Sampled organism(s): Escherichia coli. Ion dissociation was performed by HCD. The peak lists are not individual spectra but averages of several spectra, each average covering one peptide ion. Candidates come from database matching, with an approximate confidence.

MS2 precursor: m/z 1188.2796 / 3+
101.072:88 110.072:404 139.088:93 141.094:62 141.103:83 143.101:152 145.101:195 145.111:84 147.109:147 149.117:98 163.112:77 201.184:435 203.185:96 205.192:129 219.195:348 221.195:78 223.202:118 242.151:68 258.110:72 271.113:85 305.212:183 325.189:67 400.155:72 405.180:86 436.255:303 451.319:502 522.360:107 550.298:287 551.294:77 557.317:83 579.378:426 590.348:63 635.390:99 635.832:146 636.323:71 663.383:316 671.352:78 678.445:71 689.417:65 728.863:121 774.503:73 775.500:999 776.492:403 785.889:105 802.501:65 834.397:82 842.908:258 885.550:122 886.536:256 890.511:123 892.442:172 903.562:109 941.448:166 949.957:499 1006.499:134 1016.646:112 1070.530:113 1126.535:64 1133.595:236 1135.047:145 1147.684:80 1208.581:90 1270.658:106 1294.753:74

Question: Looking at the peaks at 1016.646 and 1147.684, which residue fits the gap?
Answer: Gap: 131.038 | Match: methionine (M) | Residue mass: 131.040

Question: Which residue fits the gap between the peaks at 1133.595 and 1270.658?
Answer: The spacing comes out at 137.063. That corresponds to histidine (H), residue mass 137.059.

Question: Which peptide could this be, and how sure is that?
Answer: [iTRAQ8plex]-MNIINGGEHADNNVDIQEFMIQPVGAK[iTRAQ8plex], 99%

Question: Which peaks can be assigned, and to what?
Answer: [(775.50, "y_5"), (451.32, "y_1"), (949.96, "b_15 2+"), (579.38, "y_3"), (110.07, "immonium H"), (776.49, "y_5 M+1"), (663.38, "b_3"), (436.26, "b_1"), (550.30, "b_2"), (842.91, "b_13 2+"), (886.54, "y_6-NH3"), (1133.60, "b_8"), (305.21, "intact tag"), (892.44, "b_14 2+"), (941.45, "b_15-NH3 2+"), (635.83, "b_9 2+"), (1135.05, "b_18 2+"), (1006.50, "b_16 2+"), (890.51, "b_5"), (728.86, "b_11 2+"), (1070.53, "b_17 2+"), (1016.65, "y_7"), (903.56, "y_6"), (522.36, "y_2"), (1270.66, "b_9"), (785.89, "b_12 2+"), (635.39, "a_3"), (1208.58, "b_19 2+"), (101.07, "immonium Q"), (405.18, "internal-QEF"), (834.40, "b_13-NH3 2+"), (1147.68, "y_8"), (671.35, "b_10 2+"), (551.29, "b_2 M+1"), (1294.75, "y_9"), (258.11, "internal-QE"), (636.32, "b_9 2+ M+1"), (678.45, "y_4"), (242.15, "internal-IQ"), (325.19, "internal-QPV"), (1126.54, "b_18-NH3 2+")]

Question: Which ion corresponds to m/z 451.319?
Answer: What appears at m/z 451.319 is y_1, namely the last residue (K), charge 1+.

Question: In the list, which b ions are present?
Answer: b1, b2, b3, b5, b8, b9, b10, b11, b12, b13, b14, b15, b16, b17, b18 and b19.